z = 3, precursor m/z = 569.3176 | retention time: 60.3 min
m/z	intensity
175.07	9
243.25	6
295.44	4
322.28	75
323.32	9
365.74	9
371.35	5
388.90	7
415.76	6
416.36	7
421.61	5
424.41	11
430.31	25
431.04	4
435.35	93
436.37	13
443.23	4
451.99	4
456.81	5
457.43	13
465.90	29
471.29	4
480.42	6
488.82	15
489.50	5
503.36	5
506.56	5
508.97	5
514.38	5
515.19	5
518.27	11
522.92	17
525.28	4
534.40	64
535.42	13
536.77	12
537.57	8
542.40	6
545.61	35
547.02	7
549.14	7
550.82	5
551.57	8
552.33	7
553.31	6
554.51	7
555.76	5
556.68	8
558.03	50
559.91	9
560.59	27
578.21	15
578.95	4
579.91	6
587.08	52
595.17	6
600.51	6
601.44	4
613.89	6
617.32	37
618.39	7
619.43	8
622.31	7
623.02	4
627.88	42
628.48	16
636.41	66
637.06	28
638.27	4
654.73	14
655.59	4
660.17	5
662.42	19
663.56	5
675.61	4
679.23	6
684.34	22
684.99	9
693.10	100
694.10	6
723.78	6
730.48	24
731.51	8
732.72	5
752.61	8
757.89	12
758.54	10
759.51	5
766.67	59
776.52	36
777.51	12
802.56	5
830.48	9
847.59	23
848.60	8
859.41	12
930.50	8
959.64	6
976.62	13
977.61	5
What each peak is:
* 175.07 = y1 +R
* 322.28 = y2 +F
* 435.35 = y3 +I
* 534.40 = y4 +V
* 662.42 = y5 +Q
* 776.52 = y6 +N
* 847.59 = y7 +A
* 424.41 = y7++
* 976.62 = y8 +E
* 488.82 = y8++
* 545.61 = y9++ +L
* 243.25 = b2 +NK
* 371.35 = b3 +Q
* 518.27 = b4 +F
* 617.32 = b5 +V
* 730.48 = b6 +L
* 365.74 = b6++
* 859.41 = b7 +E
* 430.31 = b7++
* 930.50 = b8 +A
* 465.90 = b8++
* 522.92 = b9++ +N
* 587.08 = b10++ +Q
* 636.41 = b11++ +V
* 693.10 = b12++ +I
* 766.67 = b13++ +F
* 758.54 = y6-H2O
* 830.48 = y7-NH3
* 436.37 = y3 13C
* 535.42 = y4 13C
* 618.39 = b5 13C
* 663.56 = y5 13C
* 731.51 = b6 13C
* 777.51 = y6 13C
* 848.60 = y7 13C
* 977.61 = y8 13C
Candidates:
* NKQFVLEANQVIFR | 0.99
Mods: none; Chemical formula: C78H124N22O21; Theoretical neutral mass: 1704.9311 Da; Precursor error: -0.1 ppm; Backbone bonds with an ion: 12 of 13; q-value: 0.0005; Protein's organism: Bacteroides thetaiotaomicron; Observed mass: 1704.931 Da; Order not fixed by the main ion series: N1-K2

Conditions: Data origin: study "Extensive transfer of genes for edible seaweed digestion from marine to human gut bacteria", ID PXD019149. The analysed material came from Bacteroides thetaiotaomicron. Sample details: strain: 3731. Proteins were cut into peptides with trypsin. Acquired on LTQ Orbitrap Classic with CID. MS2 resolution: low (0.5 m/z tolerance).